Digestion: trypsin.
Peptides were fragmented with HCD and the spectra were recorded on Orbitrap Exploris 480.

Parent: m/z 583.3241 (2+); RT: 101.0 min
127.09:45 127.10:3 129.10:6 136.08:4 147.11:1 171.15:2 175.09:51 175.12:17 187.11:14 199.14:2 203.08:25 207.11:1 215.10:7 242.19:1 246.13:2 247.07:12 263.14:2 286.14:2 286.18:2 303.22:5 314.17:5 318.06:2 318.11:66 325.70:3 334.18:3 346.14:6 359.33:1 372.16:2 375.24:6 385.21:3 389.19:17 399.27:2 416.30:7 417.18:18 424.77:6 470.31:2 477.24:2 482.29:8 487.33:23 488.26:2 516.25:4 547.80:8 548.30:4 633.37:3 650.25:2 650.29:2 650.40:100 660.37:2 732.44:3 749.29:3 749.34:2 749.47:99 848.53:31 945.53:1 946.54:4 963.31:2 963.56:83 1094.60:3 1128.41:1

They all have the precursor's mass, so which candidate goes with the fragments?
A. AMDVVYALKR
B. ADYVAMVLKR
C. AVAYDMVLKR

A, i.e. AMDVVYALKR.

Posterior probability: 0.99
Labelled peaks: {"136.08": "Imm-Y", "171.15": "int(VV-CO)", "175.09": "a2+", "175.12": "y1+", "187.11": "int(DV-CO)", "199.14": "int(VV)", "203.08": "b2+", "215.10": "int(DV)", "242.19": "int(LK)", "247.07": "int(MD)", "263.14": "int(VY)", "286.18": "y2-NH3+", "303.22": "y2+", "314.17": "int(DVV)", "318.11": "b3+", "325.70": "y5++", "334.18": "int(VYA)", "346.14": "int(MDV)", "375.24": "y6++", "389.19": "a4+", "399.27": "y3-NH3+", "416.30": "y3+", "417.18": "b4+", "424.77": "y7++", "470.31": "y4-NH3+", "482.29": "y8++", "487.33": "y4+", "516.25": "b5+", "547.80": "y9++", "633.37": "y5-NH3+", "650.40": "y5+", "732.44": "y6-NH3+", "749.47": "y6+", "848.53": "y7+", "946.54": "y8-NH3+", "963.56": "y8+", "1094.60": "y9+"}